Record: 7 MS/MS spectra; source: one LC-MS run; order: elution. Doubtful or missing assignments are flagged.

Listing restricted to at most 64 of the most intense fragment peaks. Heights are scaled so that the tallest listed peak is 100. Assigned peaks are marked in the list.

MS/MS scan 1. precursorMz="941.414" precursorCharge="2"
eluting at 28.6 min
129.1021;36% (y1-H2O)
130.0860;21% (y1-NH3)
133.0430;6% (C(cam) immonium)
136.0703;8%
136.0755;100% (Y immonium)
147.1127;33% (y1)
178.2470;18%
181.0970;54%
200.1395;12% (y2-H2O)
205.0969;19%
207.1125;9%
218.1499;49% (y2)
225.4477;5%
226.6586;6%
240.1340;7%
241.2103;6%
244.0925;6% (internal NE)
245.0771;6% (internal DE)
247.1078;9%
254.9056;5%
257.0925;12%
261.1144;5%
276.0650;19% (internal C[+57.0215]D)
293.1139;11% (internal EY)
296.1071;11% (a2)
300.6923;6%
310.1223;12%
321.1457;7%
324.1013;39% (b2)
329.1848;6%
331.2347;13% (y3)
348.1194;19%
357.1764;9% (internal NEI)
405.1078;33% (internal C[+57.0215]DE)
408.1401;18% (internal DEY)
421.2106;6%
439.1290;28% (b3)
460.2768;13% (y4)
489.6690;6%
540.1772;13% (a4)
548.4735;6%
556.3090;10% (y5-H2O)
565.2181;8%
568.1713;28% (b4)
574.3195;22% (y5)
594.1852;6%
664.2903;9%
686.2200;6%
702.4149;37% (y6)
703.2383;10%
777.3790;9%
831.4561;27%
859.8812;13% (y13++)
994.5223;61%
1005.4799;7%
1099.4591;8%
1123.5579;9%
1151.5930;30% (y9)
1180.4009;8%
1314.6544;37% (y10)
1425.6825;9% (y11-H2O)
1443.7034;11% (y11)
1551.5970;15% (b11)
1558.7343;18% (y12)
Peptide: YC[+57.0215]DEYE[+14.0157]YE[+14.0157]KNEIAK
Estimated confidence: favoured
Alternatives: YC[+57.0215]DE[+14.0157]YE[+14.0157]YEKNEIAK, outside chance
The site of the modification is ambiguous.

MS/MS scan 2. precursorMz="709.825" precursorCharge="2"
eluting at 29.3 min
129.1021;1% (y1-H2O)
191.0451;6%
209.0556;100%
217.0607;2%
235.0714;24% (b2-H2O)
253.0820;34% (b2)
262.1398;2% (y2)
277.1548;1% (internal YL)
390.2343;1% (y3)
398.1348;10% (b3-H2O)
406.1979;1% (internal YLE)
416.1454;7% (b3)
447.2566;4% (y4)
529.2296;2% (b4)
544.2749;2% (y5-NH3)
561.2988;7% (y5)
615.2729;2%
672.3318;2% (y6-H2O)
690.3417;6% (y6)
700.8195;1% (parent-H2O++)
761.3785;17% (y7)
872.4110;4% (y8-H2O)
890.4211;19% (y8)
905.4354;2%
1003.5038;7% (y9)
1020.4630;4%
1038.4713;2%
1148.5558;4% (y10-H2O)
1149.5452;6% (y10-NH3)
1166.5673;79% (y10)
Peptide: ETYLEAENGKDK plus a sodium ion in place of a proton (+21.982 Da), site not determined
Estimated confidence: probable
Alternatives: none

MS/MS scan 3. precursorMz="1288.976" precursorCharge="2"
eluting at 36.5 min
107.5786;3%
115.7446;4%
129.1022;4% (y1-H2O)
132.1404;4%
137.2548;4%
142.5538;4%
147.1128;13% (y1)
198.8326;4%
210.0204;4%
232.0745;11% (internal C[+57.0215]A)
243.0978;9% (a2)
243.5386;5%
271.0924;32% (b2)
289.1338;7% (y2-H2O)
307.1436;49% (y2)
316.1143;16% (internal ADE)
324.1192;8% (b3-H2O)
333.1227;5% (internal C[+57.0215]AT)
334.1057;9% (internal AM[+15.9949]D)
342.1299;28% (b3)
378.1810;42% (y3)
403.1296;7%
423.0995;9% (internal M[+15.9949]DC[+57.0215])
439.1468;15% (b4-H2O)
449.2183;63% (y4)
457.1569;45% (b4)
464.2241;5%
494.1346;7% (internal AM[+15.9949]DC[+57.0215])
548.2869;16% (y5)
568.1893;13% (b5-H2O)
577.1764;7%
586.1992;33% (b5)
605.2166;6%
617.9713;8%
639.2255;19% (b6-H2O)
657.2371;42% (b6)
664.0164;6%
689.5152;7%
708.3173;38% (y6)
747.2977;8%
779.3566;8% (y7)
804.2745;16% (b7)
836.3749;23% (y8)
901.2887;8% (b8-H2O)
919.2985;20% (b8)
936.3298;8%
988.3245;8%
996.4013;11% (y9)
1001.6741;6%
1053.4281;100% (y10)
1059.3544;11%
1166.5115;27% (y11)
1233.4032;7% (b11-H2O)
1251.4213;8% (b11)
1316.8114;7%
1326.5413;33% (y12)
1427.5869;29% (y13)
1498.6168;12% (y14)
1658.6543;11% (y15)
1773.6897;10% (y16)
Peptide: [+26.0157]-EDADEAM[+15.9949]DC[+57.0215]ATC[+57.0215]IGC[+57.0215]GAC[+57.0215]VAAC[+57.0215]K
Estimated confidence: probable
Alternatives: none

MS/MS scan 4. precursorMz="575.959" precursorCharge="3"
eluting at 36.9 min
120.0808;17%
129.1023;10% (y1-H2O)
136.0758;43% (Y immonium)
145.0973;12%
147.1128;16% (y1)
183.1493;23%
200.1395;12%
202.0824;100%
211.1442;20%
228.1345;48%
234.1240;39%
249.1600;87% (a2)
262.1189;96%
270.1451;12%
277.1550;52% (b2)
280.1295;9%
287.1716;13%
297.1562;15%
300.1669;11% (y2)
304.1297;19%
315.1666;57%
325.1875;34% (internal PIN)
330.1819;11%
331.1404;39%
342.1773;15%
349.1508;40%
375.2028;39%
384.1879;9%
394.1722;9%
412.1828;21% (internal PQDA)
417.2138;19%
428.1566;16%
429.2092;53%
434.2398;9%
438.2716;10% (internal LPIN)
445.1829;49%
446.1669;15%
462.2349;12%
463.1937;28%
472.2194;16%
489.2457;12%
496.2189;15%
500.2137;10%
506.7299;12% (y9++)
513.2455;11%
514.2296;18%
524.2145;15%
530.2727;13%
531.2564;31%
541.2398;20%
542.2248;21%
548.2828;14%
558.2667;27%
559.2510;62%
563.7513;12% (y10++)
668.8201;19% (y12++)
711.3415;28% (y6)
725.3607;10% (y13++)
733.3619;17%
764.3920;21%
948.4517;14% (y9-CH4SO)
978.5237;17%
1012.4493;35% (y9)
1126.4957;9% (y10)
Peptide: YILPINPGM[+15.9949]PQDAH[+15.9949]K
Estimated confidence: favoured
Alternatives: YILPINP[+15.9949]GMPQDAH[+15.9949]K, outside chance
The site of the modification is ambiguous.

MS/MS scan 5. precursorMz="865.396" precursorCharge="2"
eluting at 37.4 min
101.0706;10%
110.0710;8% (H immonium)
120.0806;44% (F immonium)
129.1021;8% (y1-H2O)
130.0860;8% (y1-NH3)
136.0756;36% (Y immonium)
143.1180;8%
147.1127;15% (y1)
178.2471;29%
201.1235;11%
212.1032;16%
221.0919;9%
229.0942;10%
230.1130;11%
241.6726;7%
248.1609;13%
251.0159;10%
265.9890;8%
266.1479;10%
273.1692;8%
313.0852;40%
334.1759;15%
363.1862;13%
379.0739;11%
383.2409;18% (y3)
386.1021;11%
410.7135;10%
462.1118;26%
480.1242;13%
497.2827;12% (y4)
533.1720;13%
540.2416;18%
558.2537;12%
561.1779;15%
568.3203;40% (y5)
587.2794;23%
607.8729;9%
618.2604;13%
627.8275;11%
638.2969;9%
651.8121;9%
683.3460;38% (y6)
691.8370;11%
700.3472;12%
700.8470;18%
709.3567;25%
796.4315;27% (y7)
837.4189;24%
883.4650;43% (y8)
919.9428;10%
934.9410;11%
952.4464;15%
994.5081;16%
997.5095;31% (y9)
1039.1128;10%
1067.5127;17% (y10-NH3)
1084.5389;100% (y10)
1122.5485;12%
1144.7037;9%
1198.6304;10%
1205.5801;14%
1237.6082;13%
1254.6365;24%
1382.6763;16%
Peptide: FMYGM[+15.9949]SNSLDANHVK
Estimated confidence: favoured
Alternatives: FM[+15.9949]YGMSNSLDANHVK, outside chance
The site of the modification is ambiguous.

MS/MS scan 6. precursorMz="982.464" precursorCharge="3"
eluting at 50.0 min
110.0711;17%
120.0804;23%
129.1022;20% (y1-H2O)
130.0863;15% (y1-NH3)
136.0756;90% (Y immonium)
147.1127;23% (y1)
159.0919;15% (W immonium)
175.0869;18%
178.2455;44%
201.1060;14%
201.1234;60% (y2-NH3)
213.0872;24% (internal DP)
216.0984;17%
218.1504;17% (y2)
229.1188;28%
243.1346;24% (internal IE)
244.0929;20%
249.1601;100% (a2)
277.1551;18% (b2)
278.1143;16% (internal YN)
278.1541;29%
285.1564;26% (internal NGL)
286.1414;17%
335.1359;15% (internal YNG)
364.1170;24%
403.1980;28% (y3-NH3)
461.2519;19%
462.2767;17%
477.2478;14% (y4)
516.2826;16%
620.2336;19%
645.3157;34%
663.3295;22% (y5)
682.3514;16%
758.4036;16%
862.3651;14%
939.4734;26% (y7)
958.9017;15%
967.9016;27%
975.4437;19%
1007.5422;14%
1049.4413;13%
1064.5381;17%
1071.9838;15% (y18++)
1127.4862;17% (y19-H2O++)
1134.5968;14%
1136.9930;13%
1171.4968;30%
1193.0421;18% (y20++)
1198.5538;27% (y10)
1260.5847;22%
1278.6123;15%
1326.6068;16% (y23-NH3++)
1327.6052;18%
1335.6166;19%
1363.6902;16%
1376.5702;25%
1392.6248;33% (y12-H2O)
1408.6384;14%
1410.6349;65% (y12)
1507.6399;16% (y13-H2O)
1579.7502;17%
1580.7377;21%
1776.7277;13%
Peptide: IYNGLIELSC[+57.0215]EKDPDSGDYLWGW[+15.9949]AK
Estimated confidence: outside chance
Alternatives: IYNGLIELSC[+57.0215]EKDPDSGDYLW[+15.9949]GWAK, outside chance
The site of the modification is ambiguous.

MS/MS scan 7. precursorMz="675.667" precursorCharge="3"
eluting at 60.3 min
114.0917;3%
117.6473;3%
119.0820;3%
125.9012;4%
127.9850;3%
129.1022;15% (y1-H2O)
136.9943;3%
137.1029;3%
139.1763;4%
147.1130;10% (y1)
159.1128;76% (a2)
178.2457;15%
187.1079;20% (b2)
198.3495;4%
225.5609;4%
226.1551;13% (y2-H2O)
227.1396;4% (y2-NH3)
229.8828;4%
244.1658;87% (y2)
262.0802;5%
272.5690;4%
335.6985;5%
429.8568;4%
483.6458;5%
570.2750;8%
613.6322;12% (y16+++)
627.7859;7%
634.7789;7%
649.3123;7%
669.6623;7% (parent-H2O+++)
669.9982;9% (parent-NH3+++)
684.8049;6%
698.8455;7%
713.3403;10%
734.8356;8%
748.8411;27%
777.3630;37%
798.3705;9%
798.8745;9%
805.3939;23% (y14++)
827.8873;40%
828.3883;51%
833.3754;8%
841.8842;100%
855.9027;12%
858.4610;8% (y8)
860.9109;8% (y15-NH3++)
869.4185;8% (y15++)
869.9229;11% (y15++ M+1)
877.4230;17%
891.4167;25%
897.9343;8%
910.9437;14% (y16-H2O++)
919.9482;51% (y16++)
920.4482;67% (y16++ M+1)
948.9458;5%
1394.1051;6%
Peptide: SVTQILETAWSAVEEVPK, carrying a calcium ion in place of two protons (+37.947 Da) at an undetermined site
Estimated confidence: uncertain
Alternatives: none

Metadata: The sample material stems from Prevotella intermedia ATCC 25611 = DSM 20706. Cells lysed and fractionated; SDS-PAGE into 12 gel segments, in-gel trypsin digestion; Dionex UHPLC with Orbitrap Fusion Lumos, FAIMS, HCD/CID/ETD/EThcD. Recorded for this sample: strain: ATCC 25611. The proteins were cleaved with trypsin. The experiment used Orbitrap Fusion Lumos as its mass spectrometer.